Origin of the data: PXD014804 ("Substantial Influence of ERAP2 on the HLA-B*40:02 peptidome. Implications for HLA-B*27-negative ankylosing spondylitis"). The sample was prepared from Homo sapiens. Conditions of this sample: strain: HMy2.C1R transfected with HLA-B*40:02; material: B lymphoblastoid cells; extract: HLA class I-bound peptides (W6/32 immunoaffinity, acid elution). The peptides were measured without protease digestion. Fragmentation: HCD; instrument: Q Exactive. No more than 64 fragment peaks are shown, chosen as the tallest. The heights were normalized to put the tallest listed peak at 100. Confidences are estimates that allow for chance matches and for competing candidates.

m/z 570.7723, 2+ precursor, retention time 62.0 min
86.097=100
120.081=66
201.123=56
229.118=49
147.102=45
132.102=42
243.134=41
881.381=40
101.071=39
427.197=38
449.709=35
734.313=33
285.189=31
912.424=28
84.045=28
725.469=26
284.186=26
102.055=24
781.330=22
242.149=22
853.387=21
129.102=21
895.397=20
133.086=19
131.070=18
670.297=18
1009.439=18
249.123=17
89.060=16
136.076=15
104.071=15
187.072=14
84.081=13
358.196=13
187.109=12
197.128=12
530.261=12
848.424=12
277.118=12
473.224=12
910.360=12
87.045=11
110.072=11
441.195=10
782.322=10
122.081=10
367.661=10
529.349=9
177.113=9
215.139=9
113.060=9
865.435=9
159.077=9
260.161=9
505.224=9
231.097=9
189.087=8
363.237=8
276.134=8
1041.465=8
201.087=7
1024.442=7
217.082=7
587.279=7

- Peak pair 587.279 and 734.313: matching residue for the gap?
  A gap of 147.034 fits methionine (M) with oxidation, residue mass 147.035.

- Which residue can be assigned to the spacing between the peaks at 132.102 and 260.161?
  The observed gap, 128.059, agrees with the residue mass of glutamine (Q), 128.059.

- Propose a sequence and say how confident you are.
  1. VESRDM[+15.9949]FQL: 99%

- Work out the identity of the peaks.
  E-H2O immonium (84.045) | L/I immonium (86.097) | Q immonium (101.071) | E immonium (102.055) | F immonium (120.081) | y(1) (132.102) | int(ES-CO) (189.087) | a(2) (201.123) | int(ES) (217.082) | b(2) (229.118) | y(2)-H2O (242.149) | y(2)-NH3 (243.134) | y(2) (260.161) | int(FQ) (276.134) | b(6)²⁺ (367.661) | b(7)²⁺ (441.195) | b(8)²⁺ (505.224) | b(5) (587.279) | b(6) (734.313) | y(7)-CH4SO (848.424) | a(7) (853.387) | b(7) (881.381) | y(7)-NH3 (895.397) | y(7) (912.424) | b(8) (1009.439) | y(8)-NH3 (1024.442) | y(8) (1041.465)

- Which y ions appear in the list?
  y1, y2, y7 and y8.

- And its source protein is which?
  Phosphatidylinositol-3,5-bisphosphate 3-phosphatase MTMR4 (MTMR4, Q9NYA4), residues 79 to 87.

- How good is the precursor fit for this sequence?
  With a calculated m/z of 570.7713, the error comes to +1.7 ppm.

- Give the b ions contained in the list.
  b2, b5, b6, b7 and b8.